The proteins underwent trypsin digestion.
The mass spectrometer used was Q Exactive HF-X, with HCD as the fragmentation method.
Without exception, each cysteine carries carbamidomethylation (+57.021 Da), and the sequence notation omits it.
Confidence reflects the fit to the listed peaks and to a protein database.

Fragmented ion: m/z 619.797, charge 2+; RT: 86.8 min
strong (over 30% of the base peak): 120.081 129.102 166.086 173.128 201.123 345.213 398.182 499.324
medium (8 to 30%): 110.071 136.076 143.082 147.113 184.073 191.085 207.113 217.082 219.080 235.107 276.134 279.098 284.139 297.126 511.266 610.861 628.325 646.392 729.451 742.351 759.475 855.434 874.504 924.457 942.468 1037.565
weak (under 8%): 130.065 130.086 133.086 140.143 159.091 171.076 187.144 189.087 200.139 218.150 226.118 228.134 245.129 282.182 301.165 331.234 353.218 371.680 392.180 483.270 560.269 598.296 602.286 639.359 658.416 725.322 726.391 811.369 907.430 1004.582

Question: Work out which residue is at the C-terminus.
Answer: Phenylalanine, symbol F.

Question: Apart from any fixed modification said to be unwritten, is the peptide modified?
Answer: No, none.

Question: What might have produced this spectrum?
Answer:
* TDKPWNISMF, 99%

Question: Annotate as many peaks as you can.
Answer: 120.081 (imm F); 159.091 (imm W); 166.086 (y1); 189.087 (a2); 217.082 (b2); 297.126 (y2); 371.680 (b6^2); 398.182 (int. PWN); 511.266 (int. PWNI); 560.269 (y9-H2O^2); 598.296 (int. PWNIS); 725.322 (b6-NH3); 742.351 (b6); 855.434 (b7); 924.457 (b8-H2O); 942.468 (b8)

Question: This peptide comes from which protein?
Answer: Threonine dehydratase (A0A0F7SN58), residues 522 to 531.

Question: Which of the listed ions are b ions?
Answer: b2, b6, b7 and b8.

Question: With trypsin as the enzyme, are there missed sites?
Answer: Missed cleavages: none.